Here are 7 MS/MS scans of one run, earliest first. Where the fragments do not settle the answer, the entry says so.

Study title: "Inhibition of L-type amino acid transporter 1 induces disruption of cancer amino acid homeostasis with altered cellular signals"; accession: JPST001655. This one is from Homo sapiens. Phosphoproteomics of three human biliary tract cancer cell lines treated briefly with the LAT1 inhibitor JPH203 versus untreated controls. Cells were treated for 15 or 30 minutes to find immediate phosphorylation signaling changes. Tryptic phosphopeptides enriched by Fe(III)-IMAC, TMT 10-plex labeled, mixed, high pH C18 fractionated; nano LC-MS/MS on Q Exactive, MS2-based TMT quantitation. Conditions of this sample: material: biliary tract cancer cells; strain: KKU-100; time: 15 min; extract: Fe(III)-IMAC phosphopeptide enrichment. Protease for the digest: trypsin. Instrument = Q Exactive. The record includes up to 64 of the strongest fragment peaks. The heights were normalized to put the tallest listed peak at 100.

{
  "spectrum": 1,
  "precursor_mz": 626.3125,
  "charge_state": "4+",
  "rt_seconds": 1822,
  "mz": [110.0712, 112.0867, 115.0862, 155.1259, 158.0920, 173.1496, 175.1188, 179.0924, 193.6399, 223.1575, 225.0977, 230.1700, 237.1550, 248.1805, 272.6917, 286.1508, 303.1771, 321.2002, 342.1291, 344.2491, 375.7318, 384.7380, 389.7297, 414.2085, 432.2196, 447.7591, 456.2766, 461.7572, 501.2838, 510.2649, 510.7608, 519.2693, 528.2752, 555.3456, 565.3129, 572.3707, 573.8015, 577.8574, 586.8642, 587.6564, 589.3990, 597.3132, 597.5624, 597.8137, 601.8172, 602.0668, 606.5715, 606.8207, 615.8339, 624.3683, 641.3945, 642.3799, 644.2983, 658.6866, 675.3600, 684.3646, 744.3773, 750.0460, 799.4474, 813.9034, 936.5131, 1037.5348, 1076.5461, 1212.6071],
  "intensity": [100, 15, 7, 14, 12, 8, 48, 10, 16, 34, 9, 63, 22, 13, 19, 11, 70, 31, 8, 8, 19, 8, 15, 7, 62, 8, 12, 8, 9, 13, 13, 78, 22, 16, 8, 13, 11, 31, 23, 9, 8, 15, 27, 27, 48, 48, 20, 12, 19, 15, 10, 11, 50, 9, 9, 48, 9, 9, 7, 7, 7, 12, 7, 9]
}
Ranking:
1. (+229.16)-RSVS(+79.97)HGSNHTQK(+229.16)PDEQR isolated at M+1 - possible, 50%
2. (+229.16)-RSVSHGS(+79.97)N(+0.98)HTQK(+229.16)PDEQR - possible, 45%
Taxon: Homo sapiens
Ion assignments (first sequence):
| m/z | ion |
|---|---|
| 110.0712 | immonium H |
| 112.0867 | immonium R-17 |
| 158.0920 | y1-17 |
| 175.1188 | y1 |
| 193.6399 | b1(2+) |
| 230.1700 | whole tag |
| 237.1550 | b2(2+) |
| 286.1508 | y2-17 |
| 303.1771 | y2 |
| 321.2002 | b4-98(2+) |
| 342.1291 | int(PDE) |
| 389.7297 | b5-98(2+) |
| 414.2085 | y3-18 |
| 432.2196 | y3 |
| 456.2766 | b2-17 |
| 461.7572 | b7-98(2+) |
| 501.2838 | y6(2+) |
| 555.3456 | b3-17 |
| 565.3129 | y7(2+) |
| 572.3707 | b3 |
| 615.8339 | y8(2+) |
| 641.3945 | b4-98 |
| 644.2983 | y5 |
| 675.3600 | y9-18(2+) |
| 684.3646 | y9(2+) |

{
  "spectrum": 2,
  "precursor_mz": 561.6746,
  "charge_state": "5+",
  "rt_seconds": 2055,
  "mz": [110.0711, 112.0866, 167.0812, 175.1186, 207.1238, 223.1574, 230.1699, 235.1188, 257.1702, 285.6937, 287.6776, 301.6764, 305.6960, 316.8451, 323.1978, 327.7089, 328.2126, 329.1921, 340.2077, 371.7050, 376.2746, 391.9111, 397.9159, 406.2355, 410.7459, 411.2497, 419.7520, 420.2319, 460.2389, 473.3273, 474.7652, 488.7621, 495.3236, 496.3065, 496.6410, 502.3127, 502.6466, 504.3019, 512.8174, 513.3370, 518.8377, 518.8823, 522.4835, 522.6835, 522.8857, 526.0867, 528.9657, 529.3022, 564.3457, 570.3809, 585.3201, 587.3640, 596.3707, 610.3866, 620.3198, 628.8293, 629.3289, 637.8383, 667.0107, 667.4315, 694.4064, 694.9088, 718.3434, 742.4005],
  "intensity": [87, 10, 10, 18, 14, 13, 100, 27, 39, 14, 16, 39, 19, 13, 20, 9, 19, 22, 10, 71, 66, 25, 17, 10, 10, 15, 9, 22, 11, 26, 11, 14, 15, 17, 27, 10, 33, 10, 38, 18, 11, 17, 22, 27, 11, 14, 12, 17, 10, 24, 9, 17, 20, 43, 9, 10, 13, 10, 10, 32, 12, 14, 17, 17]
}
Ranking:
1. (+229.16)-RSEAS(+79.97)PHENTNHK(+229.16)S(+79.97)PHK(+229.16) isolated at M+1 - likely, 65%
2. none of these - unlikely, 35%
Ion assignments:
| m/z | ion |
|---|---|
| 110.0711 | immonium H |
| 112.0866 | immonium R-17 |
| 230.1699 | whole tag |
| 257.1702 | y2(2+) |
| 301.6764 | b3(2+) |
| 305.6960 | y3(2+) |
| 340.2077 | y4-98(2+) |
| 371.7050 | b5-98(2+) |
| 376.2746 | y1 |
| 420.2319 | b6-98(2+) |
| 488.7621 | b7-98(2+) |
| 495.3236 | y2-18 |
| 496.3065 | y2-17 |
| 513.3370 | y2 |
| 518.8377 | y5-98(2+) |
| 585.3201 | b3-17 |
| 587.3640 | y6-98(2+) |
| 610.3866 | y3 |
| 694.9088 | y8-98(2+) |
| 742.4005 | b5-98 |

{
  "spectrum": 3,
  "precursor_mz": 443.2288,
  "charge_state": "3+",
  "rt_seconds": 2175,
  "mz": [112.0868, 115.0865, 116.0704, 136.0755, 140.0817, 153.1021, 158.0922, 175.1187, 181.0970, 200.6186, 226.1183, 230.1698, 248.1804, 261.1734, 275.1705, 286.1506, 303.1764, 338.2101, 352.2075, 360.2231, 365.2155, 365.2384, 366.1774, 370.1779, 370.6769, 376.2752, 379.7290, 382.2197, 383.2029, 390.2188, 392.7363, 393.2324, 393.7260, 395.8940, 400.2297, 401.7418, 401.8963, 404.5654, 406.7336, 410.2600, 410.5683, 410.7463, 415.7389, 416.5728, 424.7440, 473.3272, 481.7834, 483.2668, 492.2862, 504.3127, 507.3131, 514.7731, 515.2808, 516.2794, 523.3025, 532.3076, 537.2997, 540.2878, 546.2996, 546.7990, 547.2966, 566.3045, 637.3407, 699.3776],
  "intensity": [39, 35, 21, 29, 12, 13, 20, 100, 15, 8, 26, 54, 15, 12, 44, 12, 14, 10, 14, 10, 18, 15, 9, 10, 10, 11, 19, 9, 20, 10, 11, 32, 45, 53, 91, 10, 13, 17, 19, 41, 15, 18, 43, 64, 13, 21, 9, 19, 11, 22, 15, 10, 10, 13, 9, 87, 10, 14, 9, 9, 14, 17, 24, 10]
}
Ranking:
1. (+229.16)-YRPTT(+79.97)PQR - probable, 85%
2. (+229.16)-YRPT(+79.97)TPQR - unlikely, 10%
Positional isomers that this scan does not fully resolve.
Elemental formula: C52[13C]4H92N16[15N]O18P
Calculated monoisotopic mass: 1326.6648 Da
Share of listed intensity explained: 46%
Cleavages seen: 5 of 7
Taxon: Homo sapiens
Ion assignments (first sequence):
| m/z | ion |
|---|---|
| 112.0868 | immonium R-17 |
| 136.0755 | immonium Y |
| 158.0922 | y1-17 |
| 175.1187 | y1 |
| 200.6186 | y3(2+) |
| 230.1698 | whole tag |
| 275.1705 | b2(2+) |
| 286.1506 | y2-17 |
| 303.1764 | y2 |
| 365.2155 | b4-18(2+) |
| 365.2384 | a1 |
| 382.2197 | y3-18 |
| 383.2029 | y3-17 |
| 393.2324 | b1 |
| 400.2297 | y3 |
| 410.5683 | prec-98(3+) |
| 415.7389 | b5-98(2+) |
| 483.2668 | y4-98 |
| 532.3076 | b2-17 |

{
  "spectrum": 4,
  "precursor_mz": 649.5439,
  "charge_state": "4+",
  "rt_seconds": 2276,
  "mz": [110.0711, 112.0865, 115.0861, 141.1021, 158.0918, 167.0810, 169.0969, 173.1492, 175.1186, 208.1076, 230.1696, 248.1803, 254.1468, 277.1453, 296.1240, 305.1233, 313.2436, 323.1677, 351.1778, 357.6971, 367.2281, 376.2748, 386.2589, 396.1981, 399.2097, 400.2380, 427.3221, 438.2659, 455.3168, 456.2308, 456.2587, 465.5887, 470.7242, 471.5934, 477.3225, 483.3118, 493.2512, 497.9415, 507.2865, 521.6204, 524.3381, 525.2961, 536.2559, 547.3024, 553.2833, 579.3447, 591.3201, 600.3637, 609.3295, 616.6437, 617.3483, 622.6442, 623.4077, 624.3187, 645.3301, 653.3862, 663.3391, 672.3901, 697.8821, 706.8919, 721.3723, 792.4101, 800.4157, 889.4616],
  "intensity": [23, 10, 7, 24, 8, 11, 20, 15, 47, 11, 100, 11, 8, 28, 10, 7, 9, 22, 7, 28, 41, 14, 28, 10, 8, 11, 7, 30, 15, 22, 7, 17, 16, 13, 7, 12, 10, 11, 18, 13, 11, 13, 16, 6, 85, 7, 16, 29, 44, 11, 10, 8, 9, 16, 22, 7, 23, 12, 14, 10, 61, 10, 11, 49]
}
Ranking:
1. (+229.16)-HASS(+79.97)S(+79.97)PES(+79.97)PK(+229.16)PAPAPGSHR - possible, 45%
2. (+229.16)-HAS(+79.97)SS(+79.97)PES(+79.97)PK(+229.16)PAPAPGSHR - unlikely, 30%
3. (+229.16)-HAS(+79.97)S(+79.97)SPES(+79.97)PK(+229.16)PAPAPGSHR - unlikely, 10%
4. (+229.16)-HAS(+79.97)S(+79.97)S(+79.97)PESPK(+229.16)PAPAPGSHR - unlikely, 5%
Positional isomers that this scan does not fully resolve.
Taxon: Homo sapiens
Ion assignments (first sequence):
| m/z | ion |
|---|---|
| 110.0711 | immonium H |
| 112.0865 | immonium R-17 |
| 141.1021 | int(PA-28) |
| 158.0918 | y1-17 |
| 169.0969 | int(PA) |
| 175.1186 | y1 |
| 230.1696 | whole tag |
| 254.1468 | b3-18(2+) |
| 277.1453 | y5(2+) |
| 367.2281 | b1 |
| 399.2097 | y3 |
| 427.3221 | int(PK(+229.16)-28) |
| 438.2659 | b2 |
| 455.3168 | int(PK(+229.16)) |
| 456.2308 | y4 |
| 507.2865 | b3-18 |
| 525.2961 | b3 |
| 536.2559 | y5-17 |
| 553.2833 | y5 |
| 623.4077 | int(PK(+229.16)PA) |
| 624.3187 | y6 |
| 672.3901 | y11(2+) |
| 721.3723 | y7 |
| 792.4101 | y8 |
| 889.4616 | y9 |

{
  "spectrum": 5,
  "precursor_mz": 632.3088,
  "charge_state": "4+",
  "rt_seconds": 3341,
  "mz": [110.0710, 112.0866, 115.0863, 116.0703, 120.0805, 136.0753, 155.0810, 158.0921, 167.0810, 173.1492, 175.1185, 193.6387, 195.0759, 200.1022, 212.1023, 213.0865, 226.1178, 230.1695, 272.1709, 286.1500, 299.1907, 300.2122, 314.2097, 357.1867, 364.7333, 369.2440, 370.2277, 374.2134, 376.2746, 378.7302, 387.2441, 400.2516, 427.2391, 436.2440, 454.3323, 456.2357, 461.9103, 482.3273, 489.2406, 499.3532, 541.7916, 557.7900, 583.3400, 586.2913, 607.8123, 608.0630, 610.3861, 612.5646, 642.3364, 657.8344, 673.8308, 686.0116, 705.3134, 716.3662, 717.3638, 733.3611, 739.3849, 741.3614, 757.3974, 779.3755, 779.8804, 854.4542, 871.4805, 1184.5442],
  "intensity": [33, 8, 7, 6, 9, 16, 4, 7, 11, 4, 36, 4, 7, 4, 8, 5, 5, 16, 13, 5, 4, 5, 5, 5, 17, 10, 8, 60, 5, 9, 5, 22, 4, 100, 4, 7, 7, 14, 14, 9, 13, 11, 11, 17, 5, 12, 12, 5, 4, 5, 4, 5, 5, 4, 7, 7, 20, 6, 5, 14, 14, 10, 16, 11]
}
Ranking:
1. (+229.16)-RLQEDPNYS(+79.97)PQRFPN(+0.98)AQR - probable, 90%
Elemental formula: C103[13C]4H166N32[15N]O36P
Calculated monoisotopic mass: 2525.2015 Da
Share of listed intensity explained: 65%
Cleavages seen: 12 of 17
Taxon: Homo sapiens
Ion assignments:
| m/z | ion |
|---|---|
| 112.0866 | immonium R-17 |
| 120.0805 | immonium F |
| 136.0753 | immonium Y |
| 158.0921 | y1-17 |
| 175.1185 | y1 |
| 193.6387 | b1(2+) |
| 200.1022 | int(AQ) |
| 212.1023 | int(PN) |
| 213.0865 | int(DP) |
| 226.1178 | int(PQ) |
| 230.1695 | whole tag |
| 286.1500 | y2-17 |
| 314.2097 | b3(2+) |
| 357.1867 | y3-17 |
| 374.2134 | y3 |
| 378.7302 | b4(2+) |
| 427.2391 | b5-18(2+) |
| 436.2440 | b5(2+) |
| 482.3273 | b2-17 |
| 489.2406 | y4 |
| 499.3532 | b2 |
| 541.7916 | b7(2+) |
| 557.7900 | y9(2+) |
| 586.2913 | y5 |
| 607.8123 | prec-98(4+) |
| 608.0630 | prec-98(4+) M+1 |
| 610.3861 | b3-17 |
| 657.8344 | b9-98(2+) |
| 673.8308 | y11-98(2+) |
| 733.3611 | y6 |
| 741.3614 | int(PQRFPN(+0.98)) |
| 779.3755 | y13-98(2+) |
| 779.8804 | y13-98(2+) M+1 |
| 854.4542 | b5-17 |
| 871.4805 | b5 |

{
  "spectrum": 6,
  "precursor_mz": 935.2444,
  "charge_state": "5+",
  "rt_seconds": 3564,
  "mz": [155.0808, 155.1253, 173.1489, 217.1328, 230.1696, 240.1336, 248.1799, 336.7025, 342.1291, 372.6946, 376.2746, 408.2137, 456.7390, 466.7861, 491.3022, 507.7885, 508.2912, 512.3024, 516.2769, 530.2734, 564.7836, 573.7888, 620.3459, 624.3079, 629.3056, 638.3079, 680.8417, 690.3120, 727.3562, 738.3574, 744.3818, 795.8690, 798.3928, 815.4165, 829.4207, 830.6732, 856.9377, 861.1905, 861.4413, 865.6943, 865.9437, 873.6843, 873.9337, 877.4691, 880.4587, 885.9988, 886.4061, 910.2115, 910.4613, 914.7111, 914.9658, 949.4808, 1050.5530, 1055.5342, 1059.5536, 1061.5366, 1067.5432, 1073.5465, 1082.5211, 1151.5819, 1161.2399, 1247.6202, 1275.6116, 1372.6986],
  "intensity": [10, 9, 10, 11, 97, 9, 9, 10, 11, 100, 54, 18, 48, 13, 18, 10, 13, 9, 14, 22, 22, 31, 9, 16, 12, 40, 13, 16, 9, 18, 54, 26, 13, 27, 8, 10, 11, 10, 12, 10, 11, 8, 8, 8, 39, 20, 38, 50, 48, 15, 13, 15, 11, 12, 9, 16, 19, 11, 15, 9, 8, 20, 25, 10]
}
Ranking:
1. (+229.16)-RGEGDAPFSEPGTTSTQRPSS(+79.97)PETATK(+229.16)QPSS(+79.97)PYEDK(+229.16) isolated at M+2 - unlikely, 15%
2. (+229.16)-RGEGDAPFSEPGTTSTQRPSSPETATK(+229.16)QPS(+79.97)S(+79.97)PYEDK(+229.16) isolated at M+2 - unlikely, 5%
3. (+229.16)-RGEGDAPFSEPGTTSTQRPS(+79.97)S(+79.97)PETATK(+229.16)QPSSPYEDK(+229.16) isolated at M+2 - unlikely, 5%
4. none of these - likely, 75%
Positional isomers that this scan does not fully resolve.
Ion assignments (first sequence):
| m/z | ion |
|---|---|
| 155.0808 | int(PG) |
| 230.1696 | whole tag |
| 372.6946 | b5(2+) |
| 376.2746 | y1 |
| 408.2137 | b6(2+) |
| 456.7390 | b7(2+) |
| 491.3022 | y2 |
| 530.2734 | b8(2+) |
| 564.7836 | b9-18(2+) |
| 573.7888 | b9(2+) |
| 620.3459 | y3 |
| 629.3056 | b10-18(2+) |
| 638.3079 | b10(2+) |
| 727.3562 | b5-17 |
| 744.3818 | b5 |
| 798.3928 | b6-17 |
| 815.4165 | b6 |
| 880.4587 | y5 |
| 949.4808 | y6-98 |
| 1247.6202 | a10 |
| 1275.6116 | b10 |

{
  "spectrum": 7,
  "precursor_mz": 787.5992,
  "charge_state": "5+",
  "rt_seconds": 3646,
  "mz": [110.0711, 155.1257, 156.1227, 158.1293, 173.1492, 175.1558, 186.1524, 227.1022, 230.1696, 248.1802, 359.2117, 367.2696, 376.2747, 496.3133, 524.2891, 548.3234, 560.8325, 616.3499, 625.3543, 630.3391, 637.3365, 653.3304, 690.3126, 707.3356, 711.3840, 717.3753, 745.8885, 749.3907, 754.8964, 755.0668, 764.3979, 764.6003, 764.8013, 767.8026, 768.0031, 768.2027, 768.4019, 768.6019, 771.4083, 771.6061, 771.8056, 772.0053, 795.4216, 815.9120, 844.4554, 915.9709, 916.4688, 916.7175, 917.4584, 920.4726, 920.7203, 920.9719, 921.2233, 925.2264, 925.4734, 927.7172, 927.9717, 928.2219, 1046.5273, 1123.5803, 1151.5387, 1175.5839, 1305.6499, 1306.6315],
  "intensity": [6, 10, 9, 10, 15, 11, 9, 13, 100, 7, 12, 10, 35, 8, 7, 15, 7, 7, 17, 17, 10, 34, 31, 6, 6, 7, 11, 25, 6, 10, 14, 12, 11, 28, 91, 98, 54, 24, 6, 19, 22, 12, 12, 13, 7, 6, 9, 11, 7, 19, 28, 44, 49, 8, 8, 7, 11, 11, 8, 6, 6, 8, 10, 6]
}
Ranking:
1. (+229.16)-EEK(+229.16)ESEDK(+229.16)PEIEDVGS(+79.97)DEEEEK(+229.16)K(+229.16) isolated at M+1 - confident, 99%
Elemental formula: C150[13C]20H276N32[15N]5O65P
Calculated monoisotopic mass: 3931.9689 Da
Share of listed intensity explained: 52%
Cleavages seen: 9 of 22
Taxon: Homo sapiens
Ion assignments:
| m/z | ion |
|---|---|
| 230.1696 | whole tag |
| 359.2117 | b1 |
| 367.2696 | y2(2+) |
| 376.2747 | y1 |
| 496.3133 | y4(2+) |
| 560.8325 | y5(2+) |
| 616.3499 | y6-18(2+) |
| 625.3543 | y6(2+) |
| 630.3391 | b10(3+) |
| 653.3304 | b7(2+) |
| 717.3753 | y8-98(2+) |
| 745.8885 | y9-98(2+) |
| 749.3907 | b13(3+) |
| 767.8026 | prec-98(5+) |
| 768.0031 | prec-98(5+) M+1 |
| 768.2027 | prec-98(5+) M+2 |
| 768.4019 | prec-98(5+) M+3 |
| 795.4216 | y10-98(2+) |
| 917.4584 | y12-98(2+) |
| 1123.5803 | b13(2+) |
| 1305.6499 | b7 |